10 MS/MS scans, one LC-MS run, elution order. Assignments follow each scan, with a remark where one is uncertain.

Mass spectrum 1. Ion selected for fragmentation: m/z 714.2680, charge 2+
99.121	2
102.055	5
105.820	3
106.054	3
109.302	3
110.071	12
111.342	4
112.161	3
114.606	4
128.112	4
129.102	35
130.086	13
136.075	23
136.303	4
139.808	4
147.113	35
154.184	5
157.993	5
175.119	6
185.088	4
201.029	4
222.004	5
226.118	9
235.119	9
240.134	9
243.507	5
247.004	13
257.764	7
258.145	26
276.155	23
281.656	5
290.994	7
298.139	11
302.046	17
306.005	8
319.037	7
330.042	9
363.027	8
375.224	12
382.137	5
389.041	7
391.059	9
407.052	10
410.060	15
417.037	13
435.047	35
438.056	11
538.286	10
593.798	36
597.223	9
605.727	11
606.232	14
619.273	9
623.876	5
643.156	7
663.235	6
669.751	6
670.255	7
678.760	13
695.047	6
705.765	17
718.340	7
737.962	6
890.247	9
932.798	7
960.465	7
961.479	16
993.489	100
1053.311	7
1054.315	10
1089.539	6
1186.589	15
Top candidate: EDHPEASAYVEK + an iron(III) ion in place of three protons (+52.911 Da) (site open)
Confidence: low, 40%
Could also be: none found
Explained peaks: 102.055 imm(E) | 110.071 imm(H) | 129.102 y1-H2O+ | 130.086 y1-NH3+ | 136.075 imm(Y) | 147.113 y1+ | 235.119 HP internal | 258.145 y2-H2O+ | 276.155 y2+ | 298.139 PEA internal | 375.224 y3+ | 407.052 a3+ | 417.037 b3-H2O+ | 435.047 b3+ | 538.286 y4+ | 619.273 PEASAY internal | 890.247 b8+ | 993.489 y9+ | 1053.311 b9+

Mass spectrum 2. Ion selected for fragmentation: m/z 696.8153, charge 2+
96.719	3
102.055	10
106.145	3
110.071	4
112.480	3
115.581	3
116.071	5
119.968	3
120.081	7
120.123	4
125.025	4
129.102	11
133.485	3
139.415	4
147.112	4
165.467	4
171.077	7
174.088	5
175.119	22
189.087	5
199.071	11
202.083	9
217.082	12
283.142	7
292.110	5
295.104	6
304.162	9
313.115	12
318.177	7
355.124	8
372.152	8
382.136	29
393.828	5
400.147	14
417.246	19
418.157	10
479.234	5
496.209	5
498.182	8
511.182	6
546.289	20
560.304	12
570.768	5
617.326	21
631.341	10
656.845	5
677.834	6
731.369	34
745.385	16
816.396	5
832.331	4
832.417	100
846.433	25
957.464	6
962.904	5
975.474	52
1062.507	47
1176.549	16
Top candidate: ESNSE[+14.0157]TNAELER
Confidence: moderate, 75%
Could also be: ESNSETNAE[+14.0157]LER, very low, 10%
Explained peaks for the leading candidate: 102.055 a1+ | 174.088 SN-CO internal | 175.119 y1+ | 189.087 a2+ | 199.071 b2-H2O+ | 202.083 SN internal | 217.082 b2+ | 304.162 y2+ | 313.115 b3-H2O+ | 400.147 b4-H2O+ | 417.246 y3+ | 418.157 b4+ | 479.234 y8-H2O++ | 546.289 y4+ | 617.326 y5+ | 731.369 y6+ | 832.417 y7+ | 957.464 y8-H2O+ | 975.474 y8+ | 1062.507 y9+ | 1176.549 y10+

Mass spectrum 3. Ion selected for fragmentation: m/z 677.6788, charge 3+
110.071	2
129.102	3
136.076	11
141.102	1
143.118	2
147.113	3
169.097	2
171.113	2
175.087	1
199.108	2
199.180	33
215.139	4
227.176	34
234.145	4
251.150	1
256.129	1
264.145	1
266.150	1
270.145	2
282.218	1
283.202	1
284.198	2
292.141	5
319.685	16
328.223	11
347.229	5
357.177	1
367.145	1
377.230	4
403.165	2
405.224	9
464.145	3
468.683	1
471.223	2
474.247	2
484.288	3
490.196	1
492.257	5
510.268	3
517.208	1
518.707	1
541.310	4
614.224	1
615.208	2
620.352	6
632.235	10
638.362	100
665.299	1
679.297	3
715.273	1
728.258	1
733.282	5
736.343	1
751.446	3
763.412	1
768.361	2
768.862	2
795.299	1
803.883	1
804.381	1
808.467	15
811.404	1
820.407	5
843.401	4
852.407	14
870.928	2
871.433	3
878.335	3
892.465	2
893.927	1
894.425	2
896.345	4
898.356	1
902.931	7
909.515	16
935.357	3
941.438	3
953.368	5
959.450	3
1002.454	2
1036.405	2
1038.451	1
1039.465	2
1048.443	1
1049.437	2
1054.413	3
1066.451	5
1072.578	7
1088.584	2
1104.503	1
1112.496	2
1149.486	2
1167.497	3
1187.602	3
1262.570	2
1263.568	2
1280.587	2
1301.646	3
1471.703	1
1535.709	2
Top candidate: ILTPASM[+15.9949]NDYTGIPGHLSK
Confidence: very high, 99%
Could also be: none found
PTMs: oxidation on M7; Calculated mass: 2030.0143 Da; Matched intensity: 82%; Residues whose order the peaks leave open: S6-M7
Explained peaks: 110.071 imm(H) | 129.102 y1-H2O+ | 136.076 imm(Y) | 141.102 PA-CO internal | 143.118 GI-CO internal | 147.113 y1+ | 169.097 PA internal | 171.113 GI internal | 199.108 TP internal | 199.180 a2+ | 215.139 LT internal | 227.176 b2+ | 234.145 y2+ | 251.150 HL internal | 256.129 PAS internal | 270.145 TPA internal | 292.141 PGH internal | 319.685 y6++ | 328.223 b3+ | 347.229 y3+ | 357.177 TPAS internal | 403.165 PASM[+15.9949] internal | 405.224 IPGH internal | 464.145 SM[+15.9949]ND internal | 484.288 y4+ | 492.257 PGHLS internal | 517.208 PASM[+15.9949]N internal | 541.310 y5+ | 620.352 y6-H2O+ | 632.235 PASM[+15.9949]ND internal | 638.362 y6+ | 751.446 y7+ | 768.361 y14++ | 768.862 y14++ 13C | 803.883 y15++ | 804.381 y15++ 13C | 808.467 y8+ | 820.407 y16-CH4SO++ | 843.401 y16-H2O++ | 852.407 y16++ | 870.928 y17-CH4SO++ | 871.433 y17-CH4SO++ 13C | 893.927 y17-H2O++ | 894.425 y17-NH3++ | 902.931 y17++ | 909.515 y9+ | 941.438 b9-H2O+ | 959.450 b9+ | 1072.578 y10+ | 1104.503 b10-H2O+ | 1187.602 y11+ | 1262.570 b12-H2O+ | 1263.568 b12-NH3+ | 1280.587 b12+ | 1301.646 y12+ | 1535.709 y14+

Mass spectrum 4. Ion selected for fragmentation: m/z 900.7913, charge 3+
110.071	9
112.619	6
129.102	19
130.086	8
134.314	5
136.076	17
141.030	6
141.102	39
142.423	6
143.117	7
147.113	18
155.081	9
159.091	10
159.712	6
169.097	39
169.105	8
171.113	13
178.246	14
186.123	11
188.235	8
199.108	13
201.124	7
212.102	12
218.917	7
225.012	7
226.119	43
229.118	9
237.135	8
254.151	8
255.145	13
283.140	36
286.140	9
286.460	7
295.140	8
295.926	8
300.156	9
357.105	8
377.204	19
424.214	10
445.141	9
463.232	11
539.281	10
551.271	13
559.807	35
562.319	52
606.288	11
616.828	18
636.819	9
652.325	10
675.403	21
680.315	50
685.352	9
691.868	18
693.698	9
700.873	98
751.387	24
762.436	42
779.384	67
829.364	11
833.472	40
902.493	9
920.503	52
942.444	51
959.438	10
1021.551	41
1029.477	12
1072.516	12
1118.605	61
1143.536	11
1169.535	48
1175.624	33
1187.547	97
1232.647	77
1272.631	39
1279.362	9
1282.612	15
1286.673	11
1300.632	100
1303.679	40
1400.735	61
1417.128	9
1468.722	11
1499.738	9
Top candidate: IDAGWHVYSTGLPAGGPTSASIK[+57.0215]TEK
Confidence: high, 90%
Could also be: none found
PTMs: carbamidomethylation on K23; Calculated mass: 2699.3555 Da; Matched intensity: 83%; Residues whose order the peaks leave open: I1-D2, G4-H6, T10-G11, T24-E25
Explained peaks: 110.071 imm(H) | 129.102 y1-H2O+ | 130.086 y1-NH3+ | 136.076 imm(Y) | 141.102 PA-CO internal | 143.117 GL-CO internal | 147.113 y1+ | 155.081 GP internal | 159.091 imm(W) | 169.097 PA internal | 171.113 GL internal | 199.108 PT internal | 201.124 a2+ | 212.102 GGP internal | 226.119 PAG internal | 229.118 b2+ | 237.135 HV internal | 283.140 PAGG internal | 286.140 PTS internal | 300.156 b3+ | 377.204 y3+ | 559.807 y10++ | 562.319 y4+ | 616.828 y12++ | 675.403 y5+ | 680.315 b6+ | 691.868 y14-H2O++ | 700.873 y14++ | 751.387 a7+ | 762.436 y6+ | 779.384 b7+ | 833.472 y7+ | 902.493 y8-H2O+ | 920.503 y8+ | 942.444 b8+ | 1021.551 y9+ | 1029.477 b9+ | 1118.605 y10+ | 1169.535 b11-H2O+ | 1175.624 y11+ | 1187.547 b11+ | 1232.647 y12+ | 1272.631 a12+ | 1282.612 b12-H2O+ | 1300.632 b12+ | 1303.679 y13+ | 1400.735 y14+ | 1468.722 b14+

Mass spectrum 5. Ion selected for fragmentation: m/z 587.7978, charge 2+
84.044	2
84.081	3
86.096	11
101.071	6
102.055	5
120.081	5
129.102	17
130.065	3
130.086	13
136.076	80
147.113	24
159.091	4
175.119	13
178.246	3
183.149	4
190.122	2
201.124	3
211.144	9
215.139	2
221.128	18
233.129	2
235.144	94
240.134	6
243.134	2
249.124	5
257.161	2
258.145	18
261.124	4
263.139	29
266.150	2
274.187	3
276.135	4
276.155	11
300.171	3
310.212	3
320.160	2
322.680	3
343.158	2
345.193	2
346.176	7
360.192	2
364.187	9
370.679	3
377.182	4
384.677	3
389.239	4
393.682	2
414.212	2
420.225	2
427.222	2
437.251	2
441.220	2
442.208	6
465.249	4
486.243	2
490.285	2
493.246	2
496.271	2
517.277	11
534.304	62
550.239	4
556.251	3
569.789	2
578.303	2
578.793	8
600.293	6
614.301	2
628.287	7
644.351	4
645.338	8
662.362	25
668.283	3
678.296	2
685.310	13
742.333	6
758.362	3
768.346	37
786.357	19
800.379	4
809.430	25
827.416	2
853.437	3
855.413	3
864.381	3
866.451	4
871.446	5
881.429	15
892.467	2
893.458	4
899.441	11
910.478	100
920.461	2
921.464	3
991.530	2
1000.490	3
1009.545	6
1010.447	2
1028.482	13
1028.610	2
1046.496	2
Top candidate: [+26.0157]-GNNKNMTIEK
Confidence: moderate, 80%
Could also be: none found
Explained peaks: 84.044 b1+ | 84.081 imm(K-NH3) | 86.096 imm(L/I) | 102.055 imm(E) | 129.102 y1-H2O+ | 130.086 y1-NH3+ | 147.113 y1+ | 258.145 y2-H2O+ | 276.155 y2+ | 343.158 b6++ | 384.677 b7-H2O++ | 389.239 y3+ | 393.682 b7++ | 441.220 b8-H2O++ | 490.285 y4+ | 578.793 precursor-H2O++ | 668.283 b6-NH3+ | 685.310 b6+ | 758.362 a7+ | 768.346 b7-H2O+ | 786.357 b7+ | 871.446 a8+ | 881.429 b8-H2O+ | 899.441 b8+ | 1000.490 a9+ | 1028.482 b9+

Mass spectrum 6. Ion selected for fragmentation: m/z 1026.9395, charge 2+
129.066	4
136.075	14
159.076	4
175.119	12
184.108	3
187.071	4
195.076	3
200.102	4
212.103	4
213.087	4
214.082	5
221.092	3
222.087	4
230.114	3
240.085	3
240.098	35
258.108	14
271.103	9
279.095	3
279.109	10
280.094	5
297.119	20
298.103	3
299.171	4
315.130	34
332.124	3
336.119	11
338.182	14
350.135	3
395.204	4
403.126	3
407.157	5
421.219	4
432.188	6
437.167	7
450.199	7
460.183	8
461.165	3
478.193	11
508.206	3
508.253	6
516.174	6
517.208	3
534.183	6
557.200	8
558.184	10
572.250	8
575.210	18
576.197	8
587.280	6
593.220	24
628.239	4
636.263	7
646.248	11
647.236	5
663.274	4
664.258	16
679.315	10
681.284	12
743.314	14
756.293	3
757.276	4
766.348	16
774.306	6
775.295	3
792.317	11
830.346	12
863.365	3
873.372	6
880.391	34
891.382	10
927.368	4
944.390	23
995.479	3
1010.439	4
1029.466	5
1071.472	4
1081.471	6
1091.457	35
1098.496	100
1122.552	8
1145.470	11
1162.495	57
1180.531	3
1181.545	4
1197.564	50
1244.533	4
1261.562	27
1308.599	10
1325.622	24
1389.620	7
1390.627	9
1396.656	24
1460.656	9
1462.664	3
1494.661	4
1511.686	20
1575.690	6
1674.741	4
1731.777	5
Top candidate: [+42.0106]-NTGYDAQVAFNSGNSM[+15.9949]YR
Confidence: low, 50%
Could also be: none found
Explained peaks: 129.066 a1+ | 136.075 imm(Y) | 159.076 TG internal | 175.119 y1+ | 187.071 DA internal | 200.102 AQ internal | 221.092 GY internal | 230.114 a2+ | 240.098 b2-H2O+ | 258.108 b2+ | 297.119 b3-H2O+ | 298.103 b3-NH3+ | 299.171 AQV internal | 315.130 b3+ | 336.119 GYD internal | 338.182 y2+ | 350.135 YDA internal | 407.157 GYDA internal | 421.219 y3-CH4SO+ | 437.167 TGYD internal | 450.199 a4+ | 460.183 b4-H2O+ | 461.165 b4-NH3+ | 478.193 b4+ | 508.253 y4-CH4SO+ | 572.250 y4+ | 575.210 b5-H2O+ | 576.197 b5-NH3+ | 593.220 b5+ | 636.263 a6+ | 646.248 b6-H2O+ | 647.236 b6-NH3+ | 664.258 b6+ | 679.315 y6-CH4SO+ | 743.314 y6+ | 766.348 y7-CH4SO+ | 774.306 b7-H2O+ | 775.295 b7-NH3+ | 792.317 b7+ | 830.346 y7+ | 873.372 b8-H2O+ | 880.391 y8-CH4SO+ | 891.382 b8+ | 927.368 y8-NH3+ | 944.390 y8+ | 1091.457 y9+ | 1098.496 y10-CH4SO+ | 1145.470 y10-NH3+ | 1162.495 y10+ | 1197.564 y11-CH4SO+ | 1244.533 y11-NH3+ | 1261.562 y11+ | 1325.622 y12-CH4SO+ | 1389.620 y12+ | 1390.627 y12+ 13C | 1396.656 y13-CH4SO+ | 1460.656 y13+ | 1511.686 y14-CH4SO+ | 1575.690 y14+ | 1674.741 y15-CH4SO+ | 1731.777 y16-CH4SO+

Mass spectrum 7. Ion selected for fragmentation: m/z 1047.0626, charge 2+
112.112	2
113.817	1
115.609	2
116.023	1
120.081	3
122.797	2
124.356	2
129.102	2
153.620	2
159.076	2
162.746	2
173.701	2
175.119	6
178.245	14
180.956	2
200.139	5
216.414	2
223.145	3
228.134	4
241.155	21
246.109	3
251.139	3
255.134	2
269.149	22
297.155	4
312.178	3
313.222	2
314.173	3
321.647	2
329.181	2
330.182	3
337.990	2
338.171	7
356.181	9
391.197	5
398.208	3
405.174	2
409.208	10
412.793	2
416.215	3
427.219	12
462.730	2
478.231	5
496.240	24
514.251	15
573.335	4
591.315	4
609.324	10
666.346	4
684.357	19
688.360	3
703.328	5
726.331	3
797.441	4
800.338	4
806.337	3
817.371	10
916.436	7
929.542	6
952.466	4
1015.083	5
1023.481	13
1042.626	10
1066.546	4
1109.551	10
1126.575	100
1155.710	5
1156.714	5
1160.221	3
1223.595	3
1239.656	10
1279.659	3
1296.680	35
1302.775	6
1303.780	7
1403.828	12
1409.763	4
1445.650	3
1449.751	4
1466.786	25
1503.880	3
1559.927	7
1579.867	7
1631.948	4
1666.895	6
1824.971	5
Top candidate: [+26.0157]-EISASLGLGIPIVNNYNHR
Confidence: high, 90%
Could also be: none found
PTMs: an acetaldehyde adduct on the N-terminus; Calculated mass: 2092.1065 Da; Matched intensity: 67%; Residues whose order the peaks leave open: E1-I2, P11-I12, N15-N17
Explained peaks: 159.076 SA internal | 175.119 y1+ | 228.134 GLG internal | 241.155 a2+ | 246.109 SAS internal | 251.139 b2-H2O+ | 269.149 b2+ | 312.178 y2+ | 329.181 ASLG internal | 338.171 b3-H2O+ | 356.181 b3+ | 409.208 b4-H2O+ | 427.219 b4+ | 496.240 b5-H2O+ | 514.251 b5+ | 609.324 b6-H2O+ | 666.346 b7-H2O+ | 684.357 b7+ | 703.328 y5+ | 797.441 b8+ | 800.338 y6-NH3+ | 817.371 y6+ | 916.436 y7+ | 1109.551 y9-NH3+ | 1126.575 y9+ | 1239.656 y10+ | 1279.659 y11-NH3+ | 1296.680 y11+ | 1409.763 y12+ | 1449.751 y13-NH3+ | 1466.786 y13+ | 1579.867 y14+ | 1666.895 y15+ | 1824.971 y17+

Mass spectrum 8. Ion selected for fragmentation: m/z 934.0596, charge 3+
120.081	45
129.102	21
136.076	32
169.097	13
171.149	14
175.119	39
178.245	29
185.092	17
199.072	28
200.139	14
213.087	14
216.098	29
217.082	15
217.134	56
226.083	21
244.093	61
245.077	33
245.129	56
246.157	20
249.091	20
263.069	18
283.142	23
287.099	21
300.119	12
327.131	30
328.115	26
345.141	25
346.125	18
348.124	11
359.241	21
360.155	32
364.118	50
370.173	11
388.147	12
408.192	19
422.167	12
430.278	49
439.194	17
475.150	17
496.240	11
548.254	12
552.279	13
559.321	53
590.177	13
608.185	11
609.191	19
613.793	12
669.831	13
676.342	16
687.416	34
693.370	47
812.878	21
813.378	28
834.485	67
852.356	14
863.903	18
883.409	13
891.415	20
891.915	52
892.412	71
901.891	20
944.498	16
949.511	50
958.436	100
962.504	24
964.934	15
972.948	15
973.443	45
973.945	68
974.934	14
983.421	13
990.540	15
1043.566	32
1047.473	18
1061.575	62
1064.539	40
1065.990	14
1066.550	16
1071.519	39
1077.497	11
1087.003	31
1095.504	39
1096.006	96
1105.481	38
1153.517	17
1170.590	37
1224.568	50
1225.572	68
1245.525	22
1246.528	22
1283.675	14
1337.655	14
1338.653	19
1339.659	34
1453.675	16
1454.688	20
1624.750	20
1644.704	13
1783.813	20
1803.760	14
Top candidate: NETMDPFYGTSNDIC[+47.9847]DDFKEALAR
Confidence: moderate, 80%
Could also be: none found
Explained peaks: 120.081 imm(F) | 136.076 imm(Y) | 175.119 y1+ | 216.098 a2+ | 226.083 b2-H2O+ | 244.093 b2+ | 246.157 y2+ | 327.131 b3-H2O+ | 328.115 b3-NH3+ | 345.141 b3+ | 348.124 TMD internal | 359.241 y3+ | 360.155 DPF internal | 408.192 PFY internal | 430.278 y4+ | 559.321 y5+ | 687.416 y6+ | 834.485 y7+ | 901.891 y16++ | 949.511 y8+ | 983.421 y17++ | 1064.539 y9+ | 1105.481 y19++ | 1644.704 y14+

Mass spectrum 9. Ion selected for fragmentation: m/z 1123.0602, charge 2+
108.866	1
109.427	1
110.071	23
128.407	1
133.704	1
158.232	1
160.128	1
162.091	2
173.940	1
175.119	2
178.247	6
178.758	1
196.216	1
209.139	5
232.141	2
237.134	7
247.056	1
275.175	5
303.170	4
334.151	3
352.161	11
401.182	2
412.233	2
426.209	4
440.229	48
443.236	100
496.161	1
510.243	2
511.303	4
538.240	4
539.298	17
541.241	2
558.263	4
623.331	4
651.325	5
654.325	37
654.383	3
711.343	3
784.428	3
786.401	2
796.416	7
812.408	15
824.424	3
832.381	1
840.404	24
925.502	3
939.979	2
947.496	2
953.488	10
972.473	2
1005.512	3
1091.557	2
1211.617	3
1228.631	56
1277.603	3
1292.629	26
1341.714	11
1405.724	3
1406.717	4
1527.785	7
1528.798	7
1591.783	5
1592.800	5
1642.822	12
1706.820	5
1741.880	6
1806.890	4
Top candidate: [+26.0157]-LYHVDWIPTM[+15.9949]YLIDPNGR
Confidence: high, 90%
Could also be: none found
PTMs: an acetaldehyde adduct on the N-terminus and oxidation on M10; Calculated mass: 2244.1038 Da; Matched intensity: 87%; Residues whose order the peaks leave open: L1-Y2, P8-M10, P15-N16
Explained peaks: 110.071 imm(H) | 175.119 y1+ | 209.139 HV-CO internal | 232.141 y2+ | 237.134 HV internal | 275.175 a2+ | 303.170 b2+ | 352.161 HVD internal | 401.182 VDW internal | 412.233 a3+ | 426.209 y4-NH3+ | 440.229 b3+ | 443.236 y4+ | 511.303 a4+ | 538.240 HVDW internal | 539.298 b4+ | 541.241 y5-NH3+ | 558.263 y5+ | 654.325 b5+ | 784.428 y7+ | 812.408 a6+ | 840.404 b6+ | 947.496 y8+ | 953.488 b7+ | 1228.631 y11-CH4SO+ | 1292.629 y11+ | 1341.714 y12-CH4SO+ | 1405.724 y12+ | 1406.717 y12+ 13C | 1527.785 y13-CH4SO+ | 1528.798 y13-CH4SO+ 13C | 1591.783 y13+ | 1592.800 y13+ 13C | 1642.822 y14-CH4SO+ | 1706.820 y14+ | 1741.880 y15-CH4SO+

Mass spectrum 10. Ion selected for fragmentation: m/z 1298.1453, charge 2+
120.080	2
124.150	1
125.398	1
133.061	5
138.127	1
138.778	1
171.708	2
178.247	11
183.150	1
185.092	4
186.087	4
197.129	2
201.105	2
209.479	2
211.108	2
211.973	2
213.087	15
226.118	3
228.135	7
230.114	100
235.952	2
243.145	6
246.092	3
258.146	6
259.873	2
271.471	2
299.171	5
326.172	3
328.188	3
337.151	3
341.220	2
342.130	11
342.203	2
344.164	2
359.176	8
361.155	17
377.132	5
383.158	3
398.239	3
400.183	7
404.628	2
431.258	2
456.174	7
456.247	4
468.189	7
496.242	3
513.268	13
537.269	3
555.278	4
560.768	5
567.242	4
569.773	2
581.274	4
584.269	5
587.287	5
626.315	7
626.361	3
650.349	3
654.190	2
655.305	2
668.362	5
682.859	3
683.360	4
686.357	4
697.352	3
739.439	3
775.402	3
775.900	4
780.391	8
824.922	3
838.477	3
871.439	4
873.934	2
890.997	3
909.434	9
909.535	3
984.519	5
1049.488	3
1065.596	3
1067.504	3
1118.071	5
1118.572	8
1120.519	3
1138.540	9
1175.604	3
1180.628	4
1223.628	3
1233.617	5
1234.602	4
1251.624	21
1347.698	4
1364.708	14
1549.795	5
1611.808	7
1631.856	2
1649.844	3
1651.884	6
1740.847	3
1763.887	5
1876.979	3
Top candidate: DAENKPVEGTPILGQVDILNMMPN
Confidence: high, 90%
Could also be: none found
PTMs: none; Calculated mass: 2594.2720 Da; Matched intensity: 57%; Residues whose order the peaks leave open: D1-P6, V7-P11, G14-Q15, V16-D17, L19-M21
Explained peaks: 133.061 y1+ | 186.087 GQ internal | 197.129 PV internal | 213.087 y2-NH3+ | 228.135 QV internal | 230.114 y2+ | 243.145 NK internal | 246.092 NM internal | 299.171 LGQ internal | 326.172 PVE internal | 328.188 VDI internal | 341.220 ILN internal | 342.203 DIL internal | 359.176 LNM internal | 361.155 y3+ | 377.132 NMM internal | 398.239 LGQV internal | 400.183 GQVD internal | 456.247 QVDI internal | 626.315 b12++ | 655.305 b6+ | 682.859 b13++ | 683.360 b13++ 13C | 775.402 b15++ | 775.900 b15++ 13C | 873.934 b17-NH3++ | 1118.071 b21++ | 1118.572 b21++ 13C | 1120.519 b11-H2O+ | 1138.540 b11+ | 1223.628 a12+ | 1233.617 b12-H2O+ | 1234.602 b12-NH3+ | 1251.624 b12+ | 1364.708 b13+ | 1549.795 b15+ | 1763.887 b17+ | 1876.979 b18+

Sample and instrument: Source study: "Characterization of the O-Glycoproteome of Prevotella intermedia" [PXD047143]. Biological source: Prevotella intermedia ATCC 25611 = DSM 20706. Sample conditions: strain: ATCC 25611. The protein sample was treated with trypsin for digestion. Instrument | Orbitrap Fusion Lumos.